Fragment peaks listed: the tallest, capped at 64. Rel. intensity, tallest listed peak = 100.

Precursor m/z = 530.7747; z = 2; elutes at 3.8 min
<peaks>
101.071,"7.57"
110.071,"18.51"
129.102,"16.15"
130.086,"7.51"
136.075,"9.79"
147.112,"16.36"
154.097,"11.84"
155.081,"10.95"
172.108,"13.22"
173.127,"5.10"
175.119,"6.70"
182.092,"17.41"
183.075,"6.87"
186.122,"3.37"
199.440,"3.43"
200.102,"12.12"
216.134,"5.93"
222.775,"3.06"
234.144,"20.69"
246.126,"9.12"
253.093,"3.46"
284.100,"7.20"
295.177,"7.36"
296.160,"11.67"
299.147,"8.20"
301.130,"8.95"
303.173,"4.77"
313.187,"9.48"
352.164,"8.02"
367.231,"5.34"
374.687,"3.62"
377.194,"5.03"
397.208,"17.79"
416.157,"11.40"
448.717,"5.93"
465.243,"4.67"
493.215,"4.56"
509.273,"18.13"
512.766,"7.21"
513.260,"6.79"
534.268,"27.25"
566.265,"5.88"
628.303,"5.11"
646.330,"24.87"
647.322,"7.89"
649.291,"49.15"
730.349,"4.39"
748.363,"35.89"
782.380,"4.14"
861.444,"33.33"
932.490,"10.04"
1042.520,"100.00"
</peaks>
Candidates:
#1 QALVDHYSK (very high, 99%)
Formula: C47H73N13O15
Precursor mass error: -0.1 ppm
Matched intensity: 68%
Backbone bonds with an ion: 8 of 8
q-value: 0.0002
Neutral mass: 1059.535 Da
Assignments:
<peaks>
101.071,"7.57" a1
110.071,"18.51" H immonium
129.102,"16.15" y1-H2O
130.086,"7.51" y1-NH3
136.075,"9.79" Y immonium
147.112,"16.36" y1
154.097,"11.84" unassigned
155.081,"10.95" unassigned
172.108,"13.22" a2
173.127,"5.10" unassigned
175.119,"6.70" unassigned
182.092,"17.41" b2-H2O
183.075,"6.87" b2-NH3
186.122,"3.37" unassigned
199.440,"3.43" unassigned
200.102,"12.12" b2
216.134,"5.93" y2-H2O
222.775,"3.06" unassigned
234.144,"20.69" y2
246.126,"9.12" unassigned
253.093,"3.46" int DH
284.100,"7.20" unassigned
295.177,"7.36" b3-H2O
296.160,"11.67" b3-NH3
299.147,"8.20" unassigned
301.130,"8.95" int HY
303.173,"4.77" unassigned
313.187,"9.48" b3
352.164,"8.02" int VDH
367.231,"5.34" unassigned
374.687,"3.62" y6^2
377.194,"5.03" unassigned
397.208,"17.79" y3
416.157,"11.40" int DHY
448.717,"5.93" b8-H2O^2
465.243,"4.67" int LVDH
493.215,"4.56" unassigned
509.273,"18.13" b5-H2O
512.766,"7.21" unassigned
513.260,"6.79" unassigned
534.268,"27.25" y4
566.265,"5.88" unassigned
628.303,"5.11" unassigned
646.330,"24.87" b6-H2O
647.322,"7.89" b6-NH3
649.291,"49.15" y5
730.349,"4.39" y6-H2O
748.363,"35.89" y6
782.380,"4.14" unassigned
861.444,"33.33" y7
932.490,"10.04" y8
1042.520,"100.00" unassigned
</peaks>

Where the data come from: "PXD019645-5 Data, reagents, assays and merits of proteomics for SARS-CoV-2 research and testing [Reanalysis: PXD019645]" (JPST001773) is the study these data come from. Cleavage enzyme: trypsin. Which instrument? Orbitrap Fusion Lumos.